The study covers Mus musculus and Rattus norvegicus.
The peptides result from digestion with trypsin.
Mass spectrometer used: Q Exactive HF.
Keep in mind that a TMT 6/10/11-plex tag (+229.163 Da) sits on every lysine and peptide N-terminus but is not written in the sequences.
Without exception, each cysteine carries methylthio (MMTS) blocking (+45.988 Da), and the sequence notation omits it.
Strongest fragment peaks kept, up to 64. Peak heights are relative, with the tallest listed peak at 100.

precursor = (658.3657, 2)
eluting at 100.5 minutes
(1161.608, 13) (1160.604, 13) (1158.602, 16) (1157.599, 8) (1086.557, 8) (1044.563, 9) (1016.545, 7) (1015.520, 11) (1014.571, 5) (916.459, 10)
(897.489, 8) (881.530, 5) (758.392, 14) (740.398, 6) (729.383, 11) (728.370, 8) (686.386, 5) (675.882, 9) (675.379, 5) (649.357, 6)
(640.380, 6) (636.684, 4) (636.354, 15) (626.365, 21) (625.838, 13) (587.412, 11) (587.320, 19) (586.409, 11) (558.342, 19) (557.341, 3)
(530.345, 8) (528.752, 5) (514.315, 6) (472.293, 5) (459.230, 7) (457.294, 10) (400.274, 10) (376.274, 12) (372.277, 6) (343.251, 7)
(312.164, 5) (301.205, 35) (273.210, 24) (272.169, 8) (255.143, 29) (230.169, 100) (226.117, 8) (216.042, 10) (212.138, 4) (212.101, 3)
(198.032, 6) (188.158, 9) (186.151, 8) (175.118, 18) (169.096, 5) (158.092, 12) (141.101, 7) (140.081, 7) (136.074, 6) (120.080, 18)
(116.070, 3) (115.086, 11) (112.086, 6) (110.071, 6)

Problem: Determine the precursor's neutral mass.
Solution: 1314.717 Da, the result of (m/z minus 1.00728) times 2.

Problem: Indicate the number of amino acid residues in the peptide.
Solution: It has 12 residues.

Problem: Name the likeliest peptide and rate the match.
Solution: AVGTPAGGGFPR (99%)

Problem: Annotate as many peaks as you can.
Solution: imm(R-NH3) at 112.086, imm(F) at 120.080, y1-NH3+ at 158.092, y1+ at 175.118, internal-PAG at 226.117, intact tag at 230.169, y2-NH3+ at 255.143, y2+ at 272.169, a1+ at 273.210, b1+ at 301.205, a2+ at 372.277, b2+ at 400.274, b3+ at 457.294, y4-NH3+ at 459.230, a4+ at 530.345, b4+ at 558.342, precursor-H2O++ at 649.357, y8+ at 758.392, b9+ at 897.489, y10+ at 916.459, y11+ at 1015.520, b10+ at 1044.563